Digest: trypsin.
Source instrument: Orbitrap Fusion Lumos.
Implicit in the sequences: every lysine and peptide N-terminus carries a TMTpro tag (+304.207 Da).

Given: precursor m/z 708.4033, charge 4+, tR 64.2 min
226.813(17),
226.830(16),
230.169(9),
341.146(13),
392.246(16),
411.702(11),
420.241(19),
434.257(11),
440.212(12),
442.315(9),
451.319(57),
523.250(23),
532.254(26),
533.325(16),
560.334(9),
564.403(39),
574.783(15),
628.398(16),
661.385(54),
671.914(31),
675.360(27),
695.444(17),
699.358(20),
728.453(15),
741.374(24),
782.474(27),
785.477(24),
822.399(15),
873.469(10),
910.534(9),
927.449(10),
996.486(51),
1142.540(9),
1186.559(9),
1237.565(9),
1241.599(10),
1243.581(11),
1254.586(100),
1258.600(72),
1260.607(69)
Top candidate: EVQPDQM[Oxidation]INISGSLDKK
Match probability: 0.99
Mods: oxidation on M7
Cleavages seen: 10 of 16
Neutral mass: 2829.584 Da
Ions assigned: 341.146 is internal QPD, 434.257 is b1, 440.212 is internal VQPD, 442.315 is y2^2, 451.319 is y1, 533.325 is b2, 628.398 is y6^2, 661.385 is b3, 671.914 is y7^2, 728.453 is y8^2, 785.477 is y9^2, 873.469 is b5
Likely co-fragmented peptide: SPADM[Oxidation]GTTMQSMLK, 3+, precursor 708.03. Ions: 560.334 is b3, 564.403 is y2, 675.360 is b4, 695.444 is y3, 782.474 is y4, 822.399 is b5, 910.534 is y5